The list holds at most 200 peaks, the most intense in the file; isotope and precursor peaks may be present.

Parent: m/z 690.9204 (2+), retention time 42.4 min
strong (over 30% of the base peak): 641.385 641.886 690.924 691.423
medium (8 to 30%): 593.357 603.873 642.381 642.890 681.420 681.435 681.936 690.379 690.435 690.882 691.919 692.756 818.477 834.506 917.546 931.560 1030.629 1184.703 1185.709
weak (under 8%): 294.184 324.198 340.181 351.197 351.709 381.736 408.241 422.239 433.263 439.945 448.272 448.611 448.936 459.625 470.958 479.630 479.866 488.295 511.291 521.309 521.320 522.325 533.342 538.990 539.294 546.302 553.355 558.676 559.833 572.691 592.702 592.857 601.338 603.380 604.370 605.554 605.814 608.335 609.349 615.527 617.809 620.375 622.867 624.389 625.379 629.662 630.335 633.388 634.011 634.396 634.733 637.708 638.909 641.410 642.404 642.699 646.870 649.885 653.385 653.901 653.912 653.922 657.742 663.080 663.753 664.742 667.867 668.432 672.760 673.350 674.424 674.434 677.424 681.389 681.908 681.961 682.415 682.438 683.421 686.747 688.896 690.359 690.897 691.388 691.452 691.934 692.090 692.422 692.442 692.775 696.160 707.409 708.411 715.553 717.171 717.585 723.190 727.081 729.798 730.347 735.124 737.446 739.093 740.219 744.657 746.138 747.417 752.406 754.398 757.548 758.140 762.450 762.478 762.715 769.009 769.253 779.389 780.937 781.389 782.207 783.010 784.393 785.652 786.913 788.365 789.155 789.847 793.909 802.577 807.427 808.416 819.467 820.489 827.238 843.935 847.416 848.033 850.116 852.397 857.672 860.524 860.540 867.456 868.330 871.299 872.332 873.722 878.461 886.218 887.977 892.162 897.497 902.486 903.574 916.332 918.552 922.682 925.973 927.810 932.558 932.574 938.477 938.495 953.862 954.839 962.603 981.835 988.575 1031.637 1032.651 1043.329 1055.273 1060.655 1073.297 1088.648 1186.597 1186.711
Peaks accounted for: y12²⁺ 641.385; y12²⁺ iso1 641.886; y11 1184.703; y11 iso1 1185.709; b9 917.546; b10 1030.629; y11²⁺ iso1 593.357; b5 521.309; y11²⁺ 592.857; b10 iso1 1031.637; y8 860.524; b9 iso1 918.552; b7 707.409; b6 620.375; y9 988.575; internal PPVQ 422.239; b7 iso1 708.411; y11 iso2 1186.711; prec-H2O²⁺ iso1 682.415; internal PVQVS 511.291; b3 294.184; prec-H2O²⁺ 681.908; y6 674.424
ID: VPPVQVSPLIKFG 0.99
Chemical formula: C67H109N15O16
Theoretical neutral mass: 1379.8177 Da
Precursor error: +6.2 ppm
Explained intensity: 30%
Cleavages seen: 9 of 12
Stretches of unproven order: P8-L9, K11-G13

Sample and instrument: Sample: Mus musculus. The sample: material: liver; extract: endogenous peptide extract. These peptides were analyzed without prior protease digestion. Mass spectrometer: timsTOF HT.